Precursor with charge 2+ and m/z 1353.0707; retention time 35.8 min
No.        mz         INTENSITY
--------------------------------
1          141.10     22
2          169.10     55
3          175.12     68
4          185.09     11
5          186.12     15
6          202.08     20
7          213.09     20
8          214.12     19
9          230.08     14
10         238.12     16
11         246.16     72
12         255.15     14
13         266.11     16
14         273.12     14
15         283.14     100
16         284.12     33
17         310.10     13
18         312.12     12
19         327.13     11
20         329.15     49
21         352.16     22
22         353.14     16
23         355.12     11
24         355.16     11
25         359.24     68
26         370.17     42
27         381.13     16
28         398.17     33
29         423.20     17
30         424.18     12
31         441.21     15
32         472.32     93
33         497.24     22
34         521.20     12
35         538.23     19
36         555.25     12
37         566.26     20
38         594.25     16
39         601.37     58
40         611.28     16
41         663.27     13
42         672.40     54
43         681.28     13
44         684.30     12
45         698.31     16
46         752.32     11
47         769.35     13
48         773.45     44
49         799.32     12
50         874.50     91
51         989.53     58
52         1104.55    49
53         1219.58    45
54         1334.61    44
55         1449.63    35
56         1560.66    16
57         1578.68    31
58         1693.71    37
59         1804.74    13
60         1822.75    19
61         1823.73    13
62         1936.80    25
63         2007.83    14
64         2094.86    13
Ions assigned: {"175.12": "y1", "246.16": "y2", "359.24": "y3", "472.32": "y4", "601.37": "y5", "672.40": "y6", "773.45": "y7", "874.50": "y8", "989.53": "y9", "1104.55": "y10", "1219.58": "y11", "1334.61": "y12", "1449.63": "y13", "1578.68": "y14", "1693.71": "y15", "1822.75": "y16", "1936.80": "y17", "2007.83": "y18", "2094.86": "y19", "214.12": "b2", "329.15": "b3", "497.24": "b5", "611.28": "b6", "698.31": "b7", "769.35": "b8", "1560.66": "y14-18", "1804.74": "y16-18", "312.12": "b3-17", "594.25": "b6-17", "681.28": "b7-17", "752.32": "b8-17", "186.12": "a2", "141.10": "internal-PA-28", "169.10": "internal-PA", "185.09": "internal-DP-28", "202.08": "internal-NS", "213.09": "internal-DP", "230.08": "internal-ND", "273.12": "internal-ANS", "283.14": "internal-PAN", "327.13": "internal-NDP", "370.17": "internal-PANS", "398.17": "internal-NDPA", "441.21": "internal-PANSA", "555.25": "internal-PANSAN"}
Leading candidate: VNDPANSANEDEDDDDDTTAELLAR
Reliability: secure, 99%
Precursor error: +1.8 ppm
Matched intensity: 84%
Backbone bonds with an ion: 22 of 24
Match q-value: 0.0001

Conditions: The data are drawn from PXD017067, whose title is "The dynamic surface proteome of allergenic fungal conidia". Live conidia washed in ammonium bicarbonate, shaved with trypsin for 5 min, filtered and dried; secreted proteins purified by C4 SPE and digested. Nano-RSLC C18 reversed-phase, Q Exactive Plus/HF, positive mode, Top10 DDA with HCD. Digestion: trypsin.